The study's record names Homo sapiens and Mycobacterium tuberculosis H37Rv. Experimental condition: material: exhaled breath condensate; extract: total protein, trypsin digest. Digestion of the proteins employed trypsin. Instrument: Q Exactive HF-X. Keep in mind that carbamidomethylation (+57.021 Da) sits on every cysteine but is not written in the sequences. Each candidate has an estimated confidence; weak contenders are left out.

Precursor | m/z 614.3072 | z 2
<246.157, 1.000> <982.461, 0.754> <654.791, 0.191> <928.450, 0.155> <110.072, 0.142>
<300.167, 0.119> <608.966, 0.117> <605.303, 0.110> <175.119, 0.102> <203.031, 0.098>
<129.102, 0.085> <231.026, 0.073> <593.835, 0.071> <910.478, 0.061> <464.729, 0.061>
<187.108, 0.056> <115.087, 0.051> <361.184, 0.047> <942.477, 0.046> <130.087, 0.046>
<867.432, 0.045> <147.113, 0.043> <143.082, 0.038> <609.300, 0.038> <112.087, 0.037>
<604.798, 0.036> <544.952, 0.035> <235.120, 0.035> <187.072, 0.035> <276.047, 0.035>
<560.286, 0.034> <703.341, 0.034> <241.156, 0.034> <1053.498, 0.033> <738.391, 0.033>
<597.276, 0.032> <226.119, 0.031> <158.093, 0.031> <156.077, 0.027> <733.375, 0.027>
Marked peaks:
112.09 → immonium R-NH3
115.09 → internal AA-CO
143.08 → internal AA
158.09 → y1-NH3
175.12 → y1
187.07 → internal DA
226.12 → internal PQ
246.16 → y2
300.17 → b2
361.18 → y3
464.73 → y9^2+
605.30 → precursor-H2O^2+
703.34 → y7
738.39 → b7
867.43 → b8
928.45 → y9
982.46 → b9
1053.50 → b10
Top hit: (ac)-TRPQAAAEDAR
ID confidence: firm, 99%
Not ruled out: nothing close
Mods: acetylation on the N-terminus; Chemical formula: C49H82N18O19; Calculated mass: 1226.6004 Da; Error: -0.4 ppm; Share of listed intensity explained: 67%; Bonds covered: 6 of 10; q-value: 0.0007; From protein: ESX-5 secretion system protein EccA5 (eccA5, P9WPI1); Species: Mycobacterium tuberculosis; Precursor neutral mass: 1226.600 Da; Order not fixed by the main ion series: T1-R2, P3-Q4